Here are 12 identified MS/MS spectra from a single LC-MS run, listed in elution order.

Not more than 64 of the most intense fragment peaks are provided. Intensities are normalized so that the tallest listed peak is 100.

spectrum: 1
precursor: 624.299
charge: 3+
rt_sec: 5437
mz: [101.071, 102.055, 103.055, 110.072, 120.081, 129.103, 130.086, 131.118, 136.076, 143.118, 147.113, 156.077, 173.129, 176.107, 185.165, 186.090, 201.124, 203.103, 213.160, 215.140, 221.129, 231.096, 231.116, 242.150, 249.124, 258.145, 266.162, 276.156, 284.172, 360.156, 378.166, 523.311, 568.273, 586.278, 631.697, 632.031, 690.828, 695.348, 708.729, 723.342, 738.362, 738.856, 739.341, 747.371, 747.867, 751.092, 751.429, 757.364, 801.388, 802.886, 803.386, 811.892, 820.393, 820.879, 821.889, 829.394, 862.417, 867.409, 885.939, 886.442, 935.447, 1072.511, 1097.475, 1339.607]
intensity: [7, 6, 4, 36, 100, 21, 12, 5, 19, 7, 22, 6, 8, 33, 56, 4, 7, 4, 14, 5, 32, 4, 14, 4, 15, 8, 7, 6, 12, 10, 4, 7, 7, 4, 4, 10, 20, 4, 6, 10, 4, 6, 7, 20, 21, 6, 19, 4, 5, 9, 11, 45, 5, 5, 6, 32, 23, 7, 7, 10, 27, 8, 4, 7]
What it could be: {"FTEIMNQREQFYHK": "fairly high, 90%"}
Mods: none; Explained intensity: 56%; From protein: Hydroxymethylglutaryl-CoA synthase, mitochondrial (HMGCS2, P54868); Residues: 460-473; Stretches of unproven order: M5-Y12
Fragment annotation:
101.07	Q immonium
102.06	E immonium
110.07	H immonium
120.08	F immonium
129.10	y1-H2O
130.09	y1-NH3
136.08	Y immonium
147.11	y1
203.10	internal TE-CO
221.13	a2
231.10	internal TE
231.12	b2-H2O
249.12	b2
266.16	y2-H2O
284.17	y2
360.16	b3-H2O
378.17	b3
690.83	y10++
738.36	y11-H2O++
738.86	y11-NH3++
747.37	y11++
747.87	y11++ 13C
802.89	y12-H2O++
803.39	y12-NH3++
811.89	y12++
862.42	y13++

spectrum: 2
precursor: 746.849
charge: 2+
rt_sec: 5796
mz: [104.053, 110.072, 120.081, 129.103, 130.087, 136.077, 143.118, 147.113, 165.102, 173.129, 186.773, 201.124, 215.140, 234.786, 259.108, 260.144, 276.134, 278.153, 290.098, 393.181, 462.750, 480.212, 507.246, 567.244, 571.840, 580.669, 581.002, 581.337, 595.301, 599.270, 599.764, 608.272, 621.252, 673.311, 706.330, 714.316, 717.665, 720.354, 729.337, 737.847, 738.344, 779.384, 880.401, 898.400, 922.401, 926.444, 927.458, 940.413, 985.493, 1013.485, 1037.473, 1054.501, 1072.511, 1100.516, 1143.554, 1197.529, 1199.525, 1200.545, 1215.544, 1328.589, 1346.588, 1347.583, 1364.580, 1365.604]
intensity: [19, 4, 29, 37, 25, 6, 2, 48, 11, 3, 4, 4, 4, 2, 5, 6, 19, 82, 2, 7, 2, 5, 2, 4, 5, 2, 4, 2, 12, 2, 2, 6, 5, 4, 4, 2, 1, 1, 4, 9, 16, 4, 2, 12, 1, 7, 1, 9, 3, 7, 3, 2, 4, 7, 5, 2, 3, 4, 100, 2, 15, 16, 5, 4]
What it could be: {"FQYRPSFSSDMK": "high, 99%"}
Mods: none; Explained intensity: 85%; From protein: Liver carboxylesterase 1 (CES1, P23141); Residues: 449-460; Stretches of unproven order: P5-S6
Fragment annotation:
104.05	M immonium
120.08	F immonium
129.10	y1-H2O
130.09	y1-NH3
136.08	Y immonium
147.11	y1
259.11	b2-NH3
260.14	y2-H2O
276.13	b2
278.15	y2
290.10	internal SSD
393.18	y3
480.21	y4
507.25	b8++
567.24	y5
595.30	b4
599.27	b10-H2O++
599.76	b10-NH3++
608.27	b10++
621.25	internal PSFSSD
673.31	y11++
714.32	y6
737.85	prec-H2O++
738.34	prec-NH3++
779.38	b6
898.40	y8
926.44	b7
985.49	a8
1013.49	b8
1037.47	y9-NH3
1054.50	y9
1100.52	b9
1197.53	b10-H2O
1200.55	y10-NH3
1215.54	b10
1328.59	b11-H2O
1346.59	b11
1347.58	b11 13C

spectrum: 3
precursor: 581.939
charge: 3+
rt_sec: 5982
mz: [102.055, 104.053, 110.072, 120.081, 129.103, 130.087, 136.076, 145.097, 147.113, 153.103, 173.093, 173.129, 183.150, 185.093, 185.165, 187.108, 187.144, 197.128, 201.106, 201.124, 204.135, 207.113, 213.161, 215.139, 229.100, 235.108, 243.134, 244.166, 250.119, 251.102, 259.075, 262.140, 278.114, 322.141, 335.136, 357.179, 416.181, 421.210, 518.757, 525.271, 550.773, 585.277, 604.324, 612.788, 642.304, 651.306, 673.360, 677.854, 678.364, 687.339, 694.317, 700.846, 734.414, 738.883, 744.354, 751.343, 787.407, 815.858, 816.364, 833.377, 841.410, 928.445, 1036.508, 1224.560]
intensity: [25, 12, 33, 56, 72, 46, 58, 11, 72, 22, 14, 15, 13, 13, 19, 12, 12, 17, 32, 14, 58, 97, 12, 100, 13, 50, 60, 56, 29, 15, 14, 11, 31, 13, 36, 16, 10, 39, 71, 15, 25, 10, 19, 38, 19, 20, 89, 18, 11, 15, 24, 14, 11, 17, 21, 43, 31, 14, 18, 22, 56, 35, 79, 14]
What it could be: {"LENYGMPFSRTEDGK": "high, 99%"}
Mods: none; Explained intensity: 48%; From protein: Succinate dehydrogenase [ubiquinone] flavoprotein subunit, mitochondrial (SDHA, P31040); Residues: 153-167; Stretches of unproven order: G5-M6, P7-D13
Fragment annotation:
102.06	E immonium
104.05	M immonium
120.08	F immonium
129.10	y1-H2O
130.09	y1-NH3
136.08	Y immonium
147.11	y1
187.11	y2-NH3
204.14	y2
215.14	a2
243.13	b2
335.14	internal NYG
357.18	b3
518.76	y9++
612.79	y11++
687.34	y6-H2O
694.32	y12++
751.34	y13++
815.86	y14++
816.36	y14++ 13C
1036.51	y9
1224.56	y11
Further peaks fit a co-eluting peptide: SFSPGYTFEK/2 at m/z 581.77, with b2 235.11, b3 322.14, y6 744.35, y7 841.41, y8 928.45

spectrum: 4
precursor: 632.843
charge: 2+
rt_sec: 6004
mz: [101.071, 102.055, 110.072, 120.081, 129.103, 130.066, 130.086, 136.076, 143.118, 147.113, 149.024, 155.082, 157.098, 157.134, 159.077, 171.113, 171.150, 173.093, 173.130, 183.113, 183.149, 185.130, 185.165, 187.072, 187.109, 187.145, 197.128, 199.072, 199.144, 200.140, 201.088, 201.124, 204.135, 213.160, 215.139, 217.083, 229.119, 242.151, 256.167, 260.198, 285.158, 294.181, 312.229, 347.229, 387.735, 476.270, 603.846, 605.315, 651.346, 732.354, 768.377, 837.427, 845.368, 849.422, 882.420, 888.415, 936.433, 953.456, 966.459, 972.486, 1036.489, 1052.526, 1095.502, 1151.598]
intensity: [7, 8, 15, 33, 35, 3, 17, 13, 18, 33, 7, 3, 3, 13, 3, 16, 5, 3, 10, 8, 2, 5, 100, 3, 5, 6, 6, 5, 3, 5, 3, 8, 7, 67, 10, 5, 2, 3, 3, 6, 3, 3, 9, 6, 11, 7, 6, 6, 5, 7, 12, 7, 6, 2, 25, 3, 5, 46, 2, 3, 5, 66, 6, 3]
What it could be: {"IVVANYEESIK": "high, 99%"}
Mods: none; Explained intensity: 72%; From protein: 4-hydroxyphenylpyruvate dioxygenase (HPD, P32754); Residues: 227-237; Stretches of unproven order: none
Fragment annotation:
102.06	E immonium
129.10	y1-H2O
130.09	y1-NH3
136.08	Y immonium
143.12	internal VA-CO
147.11	y1
171.11	internal VA
171.15	internal VV-CO
173.13	internal SI-CO
183.11	internal SI-H2O
185.17	a2
199.07	internal ES-H2O
199.14	internal VV
201.12	internal SI
213.16	b2
217.08	internal ES
260.20	y2
285.16	internal VAN
312.23	b3
347.23	y3
476.27	y4
605.32	y5
768.38	y6
882.42	y7
936.43	y8-NH3
953.46	y8
1052.53	y9
1151.60	y10

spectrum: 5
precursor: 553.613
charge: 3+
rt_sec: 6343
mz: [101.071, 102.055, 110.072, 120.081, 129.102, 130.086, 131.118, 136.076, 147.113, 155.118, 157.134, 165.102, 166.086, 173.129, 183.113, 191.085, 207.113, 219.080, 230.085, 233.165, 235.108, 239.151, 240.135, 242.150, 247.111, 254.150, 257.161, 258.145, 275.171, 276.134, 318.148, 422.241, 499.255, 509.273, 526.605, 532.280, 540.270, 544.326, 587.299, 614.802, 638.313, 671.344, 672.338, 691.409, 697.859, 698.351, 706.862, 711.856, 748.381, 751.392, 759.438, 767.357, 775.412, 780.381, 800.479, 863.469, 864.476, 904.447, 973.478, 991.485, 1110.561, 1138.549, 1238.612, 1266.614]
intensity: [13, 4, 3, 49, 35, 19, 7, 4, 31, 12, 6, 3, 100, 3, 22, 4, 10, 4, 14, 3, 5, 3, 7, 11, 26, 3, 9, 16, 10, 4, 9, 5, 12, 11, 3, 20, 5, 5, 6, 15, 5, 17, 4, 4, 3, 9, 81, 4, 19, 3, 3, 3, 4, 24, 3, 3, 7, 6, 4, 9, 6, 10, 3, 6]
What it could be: {"VM[Oxidation]AIGRTFEESFQK": "high, 99%"}
Mods: oxidation on M2; Explained intensity: 64%; From protein: Carbamoyl-phosphate synthase [ammonia], mitochondrial (CPS1, P31327); Residues: 798-811; Stretches of unproven order: G5-F8
Fragment annotation:
101.07	Q immonium
102.06	E immonium
120.08	F immonium
129.10	y1-H2O
130.09	y1-NH3
147.11	y1
183.11	b2-CH4SO
191.09	internal M[Oxidation]A-CO
207.11	internal SF-CO
219.08	internal M[Oxidation]A
235.11	internal SF
242.15	internal AIG
247.11	b2
254.15	b3-CH4SO
257.16	y2-H2O
258.15	y2-NH3
275.17	y2
276.13	internal FQ
318.15	b3
422.24	y3
509.27	y4
532.28	prec-CH4SO+++
614.80	y10++
638.31	y5
671.34	y11++
697.86	y12-H2O++
698.35	y12-NH3++
706.86	y12++
748.38	y13-CH4SO++
767.36	y6
780.38	y13++

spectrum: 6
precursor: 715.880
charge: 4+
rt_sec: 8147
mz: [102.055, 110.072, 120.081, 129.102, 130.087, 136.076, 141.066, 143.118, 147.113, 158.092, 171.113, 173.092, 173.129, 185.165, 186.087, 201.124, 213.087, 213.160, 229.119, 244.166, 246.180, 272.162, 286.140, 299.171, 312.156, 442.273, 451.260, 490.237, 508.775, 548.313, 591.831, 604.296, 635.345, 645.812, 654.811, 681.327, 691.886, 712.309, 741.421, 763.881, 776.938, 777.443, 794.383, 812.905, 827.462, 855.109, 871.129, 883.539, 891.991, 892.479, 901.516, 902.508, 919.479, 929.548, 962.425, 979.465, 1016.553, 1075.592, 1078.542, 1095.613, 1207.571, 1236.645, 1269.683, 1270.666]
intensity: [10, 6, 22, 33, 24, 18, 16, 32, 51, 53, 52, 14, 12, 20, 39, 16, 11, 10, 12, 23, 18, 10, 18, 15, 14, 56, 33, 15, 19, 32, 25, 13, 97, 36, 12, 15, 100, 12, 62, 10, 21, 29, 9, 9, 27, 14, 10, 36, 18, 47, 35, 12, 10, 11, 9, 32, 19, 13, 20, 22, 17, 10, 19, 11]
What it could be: {"NALM[Oxidation]EHPAVVETAVISSPDPVRGEVVK": "high, 99%"}
Mods: oxidation on M4; Explained intensity: 80%; From protein: Acyl-coenzyme A synthetase ACSM2A, mitochondrial (ACSM2A, Q08AH3); Residues: 480-506; Stretches of unproven order: N1-A2, M4-H6, P7-V9, P18-D19, P20-E24
Fragment annotation:
102.06	E immonium
110.07	H immonium
129.10	y1-H2O
130.09	y1-NH3
143.12	internal AV-CO
147.11	y1
158.09	a2
171.11	internal AV
173.09	internal TA
173.13	y3++
185.17	internal VI-CO
186.09	b2
201.12	internal IS
213.09	internal PD
213.16	internal VI
229.12	internal VE
246.18	y2
272.16	internal TAV
286.14	internal GEV
299.17	b3
312.16	internal DPV
442.27	y8++
490.24	b9++
548.31	y10++
591.83	y11++
604.30	b11++
635.35	y12++
645.81	b12-H2O++
654.81	b12++
681.33	b13-H2O++
691.89	y13++
712.31	b6
741.42	y14++
776.94	y15++
777.44	y15++ 13C
827.46	y16++
883.54	y8
891.99	y17++
892.48	y25+++
979.47	b9
1078.54	b10
1095.61	y10
1207.57	b11
1269.68	y12

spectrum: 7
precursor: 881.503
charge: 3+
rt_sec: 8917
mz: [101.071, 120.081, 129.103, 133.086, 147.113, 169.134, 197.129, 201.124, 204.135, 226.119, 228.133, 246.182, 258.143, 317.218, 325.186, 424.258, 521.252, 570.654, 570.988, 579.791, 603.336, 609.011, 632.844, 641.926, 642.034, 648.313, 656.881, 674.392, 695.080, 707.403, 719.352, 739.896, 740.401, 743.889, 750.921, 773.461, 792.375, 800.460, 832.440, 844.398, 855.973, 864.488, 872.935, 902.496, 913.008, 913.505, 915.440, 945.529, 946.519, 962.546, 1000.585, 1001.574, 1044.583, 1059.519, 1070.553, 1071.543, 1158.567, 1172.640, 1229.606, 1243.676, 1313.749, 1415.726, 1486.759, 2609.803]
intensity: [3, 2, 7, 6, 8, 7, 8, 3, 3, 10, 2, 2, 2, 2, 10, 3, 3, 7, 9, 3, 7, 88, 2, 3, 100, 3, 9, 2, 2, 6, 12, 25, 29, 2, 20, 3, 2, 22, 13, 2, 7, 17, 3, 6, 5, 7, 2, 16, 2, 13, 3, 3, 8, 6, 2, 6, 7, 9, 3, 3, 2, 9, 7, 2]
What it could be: {"[Acetyl]-RYTKKVPQVSTPTLVEVSRNLGK": "high, 99%"}
Mods: acetylation on the N-terminus; Explained intensity: 25%; From protein: Albumin (ALB, P02768); Residues: 434-456; Stretches of unproven order: R1-K5, P12-L14, S18-N20
Fragment annotation:
101.07	Q immonium
129.10	y1-H2O
147.11	y1
204.14	y2
317.22	y3
325.19	internal VPQ
656.88	y12++
674.39	y6
707.40	y13++
750.92	y14++
773.46	y7
800.46	y15++
855.97	y16-NH3++
864.49	y16++
902.50	y8
913.01	y17++
913.51	y17++ 13C
962.55	y18++
1001.57	y9

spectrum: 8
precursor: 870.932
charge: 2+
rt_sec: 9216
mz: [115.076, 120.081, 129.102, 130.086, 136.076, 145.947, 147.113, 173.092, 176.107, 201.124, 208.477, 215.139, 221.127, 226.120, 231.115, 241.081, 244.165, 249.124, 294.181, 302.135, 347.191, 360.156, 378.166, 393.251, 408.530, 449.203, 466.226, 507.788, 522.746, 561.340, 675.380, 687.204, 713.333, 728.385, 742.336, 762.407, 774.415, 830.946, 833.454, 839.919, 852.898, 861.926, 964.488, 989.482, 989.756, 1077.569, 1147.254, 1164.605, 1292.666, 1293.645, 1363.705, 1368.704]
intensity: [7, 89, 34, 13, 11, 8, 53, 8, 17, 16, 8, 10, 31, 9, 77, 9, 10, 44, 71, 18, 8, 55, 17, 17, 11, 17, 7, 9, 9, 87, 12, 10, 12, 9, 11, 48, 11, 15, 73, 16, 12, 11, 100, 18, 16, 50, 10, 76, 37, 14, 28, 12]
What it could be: {"FTEAQSLMASNPAVFK": "high, 99%"}
Mods: none; Explained intensity: 78%; From protein: Urocanate hydratase (UROC1, Q96N76); Residues: 361-376; Stretches of unproven order: F1-T2, P12-A13
Fragment annotation:
120.08	F immonium
129.10	y1-H2O
130.09	y1-NH3
147.11	y1
201.12	internal SL
221.13	a2
231.12	b2-H2O
249.12	b2
294.18	y2
302.14	internal TEA
360.16	b3-H2O
378.17	b3
393.25	y3
449.20	b4
561.34	y5
675.38	y6
762.41	y7
833.45	y8
861.93	prec-H2O++
964.49	y9
1077.57	y10
1164.61	y11
1292.67	y12
1363.71	y13

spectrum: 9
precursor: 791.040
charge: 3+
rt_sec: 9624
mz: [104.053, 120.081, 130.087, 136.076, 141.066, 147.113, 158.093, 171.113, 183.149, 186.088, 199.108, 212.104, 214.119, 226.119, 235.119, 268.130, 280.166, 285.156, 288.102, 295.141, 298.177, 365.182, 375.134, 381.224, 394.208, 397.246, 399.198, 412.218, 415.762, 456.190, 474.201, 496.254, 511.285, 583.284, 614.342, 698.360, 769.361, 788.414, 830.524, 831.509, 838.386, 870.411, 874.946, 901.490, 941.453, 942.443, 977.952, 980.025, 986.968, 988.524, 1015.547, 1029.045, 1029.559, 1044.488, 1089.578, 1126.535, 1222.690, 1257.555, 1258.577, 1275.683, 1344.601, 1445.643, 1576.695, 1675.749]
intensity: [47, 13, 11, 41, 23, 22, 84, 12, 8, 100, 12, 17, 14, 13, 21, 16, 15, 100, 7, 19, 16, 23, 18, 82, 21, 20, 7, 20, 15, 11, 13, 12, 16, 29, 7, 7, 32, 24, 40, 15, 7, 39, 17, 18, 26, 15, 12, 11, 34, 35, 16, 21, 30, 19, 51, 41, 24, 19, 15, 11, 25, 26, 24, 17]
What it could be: {"NAVNPTVVMTSMGQATWSDPHK": "fairly high, 90%"}
Mods: none; Explained intensity: 61%; From protein: L-xylulose reductase (DCXR, Q7Z4W1); Residues: 175-196; Stretches of unproven order: N1-A2, T6-V7, G13-Q14, S18-D19, P20-H21
Fragment annotation:
104.05	M immonium
130.09	y1-NH3
147.11	y1
158.09	a2
171.11	internal AV
186.09	b2
199.11	internal PT
212.10	internal NP
214.12	internal VN
235.12	internal PH
268.13	b3-NH3
280.17	internal PTV-H2O
285.16	b3
298.18	internal PTV
381.22	y3
397.25	internal PTVV
399.20	b4
412.22	internal VNPT
496.25	b5
583.28	y5
769.36	y6
838.39	y15++
870.41	y7
941.45	y8
977.95	y18-H2O++
986.97	y18++
1126.54	y10
1257.56	y11
1344.60	y12
1445.64	y13
1576.70	y14
1675.75	y15

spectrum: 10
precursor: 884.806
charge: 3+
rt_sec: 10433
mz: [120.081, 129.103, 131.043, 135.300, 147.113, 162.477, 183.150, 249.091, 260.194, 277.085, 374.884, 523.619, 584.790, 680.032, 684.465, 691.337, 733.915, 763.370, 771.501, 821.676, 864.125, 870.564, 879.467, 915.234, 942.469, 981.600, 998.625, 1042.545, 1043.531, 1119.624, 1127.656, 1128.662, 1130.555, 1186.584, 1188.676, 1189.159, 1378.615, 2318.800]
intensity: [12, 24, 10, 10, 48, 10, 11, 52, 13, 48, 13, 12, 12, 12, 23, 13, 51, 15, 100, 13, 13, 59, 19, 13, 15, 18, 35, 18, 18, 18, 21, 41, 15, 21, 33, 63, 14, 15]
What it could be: {"M[Oxidation]EPLGRQLTSGPNQEQVSPLTLLK": "fairly high, 90%"}
Mods: oxidation on M1; Explained intensity: 62%; From protein: Alpha-2-antiplasmin (SERPINF2, P08697); Residues: 28-51; Stretches of unproven order: M1-E2, P3-T9, S10-G11, P12-Q14, P19-L22
Fragment annotation:
129.10	y1-H2O
147.11	y1
249.09	a2
260.19	y2
277.09	b2
584.79	b11-H2O++
684.47	y6
733.92	y13++
763.37	b14++
771.50	y7
870.56	y8
981.60	y9-NH3
998.63	y9
1042.55	b9
1127.66	y10
1186.58	b11
1188.68	y22++

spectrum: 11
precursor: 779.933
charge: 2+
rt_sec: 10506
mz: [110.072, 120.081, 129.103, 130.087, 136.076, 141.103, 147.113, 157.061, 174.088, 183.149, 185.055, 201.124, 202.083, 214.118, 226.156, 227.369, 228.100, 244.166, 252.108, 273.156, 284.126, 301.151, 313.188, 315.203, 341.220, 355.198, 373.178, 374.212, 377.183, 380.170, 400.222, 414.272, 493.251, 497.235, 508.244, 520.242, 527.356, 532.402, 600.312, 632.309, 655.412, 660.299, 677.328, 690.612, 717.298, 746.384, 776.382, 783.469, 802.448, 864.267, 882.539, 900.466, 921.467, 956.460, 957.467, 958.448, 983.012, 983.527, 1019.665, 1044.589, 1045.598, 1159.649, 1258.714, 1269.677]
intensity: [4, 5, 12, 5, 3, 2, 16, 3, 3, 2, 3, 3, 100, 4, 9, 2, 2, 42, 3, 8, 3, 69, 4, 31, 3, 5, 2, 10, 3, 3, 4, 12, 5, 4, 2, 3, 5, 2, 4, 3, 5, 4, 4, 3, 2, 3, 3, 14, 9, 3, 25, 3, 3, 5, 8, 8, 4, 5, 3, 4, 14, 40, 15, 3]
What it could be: {"SNVVNYVQQIVAPK": "high, 99%"}
Mods: none; Explained intensity: 77%; From protein: Aminopeptidase B (RNPEP, Q9H4A4); Residues: 635-648; Stretches of unproven order: S1-N2
Fragment annotation:
129.10	y1-H2O
130.09	y1-NH3
136.08	Y immonium
147.11	y1
174.09	a2
185.06	b2-NH3
202.08	b2
214.12	internal NV
226.16	y2-H2O
244.17	y2
273.16	a3
284.13	b3-NH3
301.15	b3
313.19	internal NVV
315.20	y3
341.22	internal QIV
377.18	internal VNY
400.22	b4
414.27	y4
497.24	b5-NH3
527.36	y5
655.41	y6
660.30	b6-NH3
677.33	b6
783.47	y7
882.54	y8
1045.60	y9
1159.65	y10
1258.71	y11

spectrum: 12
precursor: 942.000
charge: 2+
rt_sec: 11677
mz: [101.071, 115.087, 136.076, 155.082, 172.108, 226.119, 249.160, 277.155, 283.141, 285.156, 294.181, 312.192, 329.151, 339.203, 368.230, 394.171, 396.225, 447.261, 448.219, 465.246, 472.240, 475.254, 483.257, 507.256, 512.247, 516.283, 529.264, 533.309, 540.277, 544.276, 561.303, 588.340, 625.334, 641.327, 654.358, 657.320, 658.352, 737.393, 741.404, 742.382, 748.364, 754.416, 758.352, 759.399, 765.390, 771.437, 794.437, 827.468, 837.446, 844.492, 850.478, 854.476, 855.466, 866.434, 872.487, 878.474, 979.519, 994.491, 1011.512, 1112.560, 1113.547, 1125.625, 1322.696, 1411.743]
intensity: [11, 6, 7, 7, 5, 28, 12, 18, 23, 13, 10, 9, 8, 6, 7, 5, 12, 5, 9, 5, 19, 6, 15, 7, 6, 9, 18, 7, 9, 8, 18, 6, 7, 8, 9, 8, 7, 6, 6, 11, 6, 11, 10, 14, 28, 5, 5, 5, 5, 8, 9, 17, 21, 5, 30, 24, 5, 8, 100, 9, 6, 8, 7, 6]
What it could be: {"YILGNPLTPGVTQGPQID": "high, 99%"}
Mods: none; Explained intensity: 67%; From protein: Aldehyde dehydrogenase 1A1 (ALDH1A1, P00352); Residues: 330-347; Stretches of unproven order: Y1-I2, L3-G4, P9-V11, P15-D18
Fragment annotation:
101.07	Q immonium
136.08	Y immonium
155.08	internal PG
226.12	internal PQ
249.16	a2
277.16	b2
283.14	internal QGP
285.16	internal LGN
294.18	internal PLT-H2O
312.19	internal PLT
339.20	internal PQI
396.23	internal GPQI
447.26	b4
472.24	y4
483.26	internal PGVTQ
529.26	y5
533.31	a5
540.28	internal PGVTQG
544.28	b5-NH3
561.30	b5
641.33	b6-NH3
657.32	y6
658.35	b6
754.42	b7-NH3
771.44	b7
844.49	a8
854.48	b8-H2O
855.47	b8-NH3
872.49	b8
994.49	y10-NH3
1011.51	y10
1112.56	y11
1125.63	b11
1322.70	y13

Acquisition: Species: Homo sapiens. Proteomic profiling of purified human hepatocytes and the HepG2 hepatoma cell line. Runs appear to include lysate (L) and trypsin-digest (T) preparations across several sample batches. Experimental condition: method: Q Exactive, LC-MS/MS. MS2 fragmentation method: HCD.